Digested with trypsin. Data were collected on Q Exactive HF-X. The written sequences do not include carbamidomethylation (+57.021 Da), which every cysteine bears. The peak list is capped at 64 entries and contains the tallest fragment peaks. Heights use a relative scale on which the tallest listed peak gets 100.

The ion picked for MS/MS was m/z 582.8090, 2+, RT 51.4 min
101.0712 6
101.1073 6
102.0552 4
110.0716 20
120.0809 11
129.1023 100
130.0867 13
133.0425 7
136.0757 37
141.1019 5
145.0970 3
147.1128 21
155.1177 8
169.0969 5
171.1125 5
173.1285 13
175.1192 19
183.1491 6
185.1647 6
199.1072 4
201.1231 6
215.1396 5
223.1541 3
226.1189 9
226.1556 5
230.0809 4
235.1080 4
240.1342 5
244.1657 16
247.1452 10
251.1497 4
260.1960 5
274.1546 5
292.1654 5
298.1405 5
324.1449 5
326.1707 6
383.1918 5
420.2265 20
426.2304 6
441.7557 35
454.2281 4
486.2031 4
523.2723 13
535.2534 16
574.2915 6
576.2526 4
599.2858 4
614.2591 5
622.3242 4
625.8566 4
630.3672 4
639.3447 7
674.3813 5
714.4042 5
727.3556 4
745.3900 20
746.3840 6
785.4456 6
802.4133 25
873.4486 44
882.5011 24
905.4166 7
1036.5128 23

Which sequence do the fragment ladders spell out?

The precursor appears at m/z 582.8090 with charge 2+; its neutral mass is 1163.603 Da.

Reading the y ions from the C-terminus, with water plus a proton (19.018) as the start:
y1 147.1128: +128.0950 = K
y2 260.1960: +113.0832 = L/I
y4 535.2534: +275.0574 = maybe C(+57.02) + D; order not shown
y 802.4133: +267.1599 = a gap, not read here
y 873.4486: +71.0353 = A
y 1036.5128: +163.0642 = Y
The last y ion falls 128.10 short of MH+, which corresponds to K

The b series is read from the N-terminus and starts from a proton (1.007):
b2 292.1654: +291.1581 = maybe K + Y; order not shown
b 420.2265: +128.0611 = maybe Q, or A + G; order not shown
b 630.3672: +210.1407 = maybe L/I + P; order not shown
b 745.3900: +115.0228 = D
b 905.4166: +160.0266 = C(+57.02)
Gap between the last b ion and the whole peptide (MH+, less water): 241.18 = maybe K + L/I; order not shown

From b 420.2265, y 802.4133 and the neutral mass: 57.02 = G

So far the sequence reads KYAG(210.1407 Da)DCLK, with masses in place of the unread parts. Each L may be isoleucine.

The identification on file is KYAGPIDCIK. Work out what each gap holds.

The gap of 210.1407 is PI, calculated 210.137.
Peptide mass: 1163.601 Da (calculated).

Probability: 0.99
Annotation: 147.1128 y1, 260.1960 y2, 535.2534 y4, 802.4133 y7, 873.4486 y8, 1036.5128 y9, 292.1654 b2, 420.2265 b4, 630.3672 b6, 745.3900 b7, 905.4166 b8, 129.1023 y1-H2O, 130.0867 y1-NH3, 274.1546 b2-H2O, 101.1073 a1, 574.2915 parent-NH3(2+), 226.1189 internal AGP, 326.1707 internal PID, 383.1918 internal GPID, 486.2031 internal PIDC, 599.2858 internal PIDCI, 133.0425 Imm-C(cam), 136.0757 Imm-Y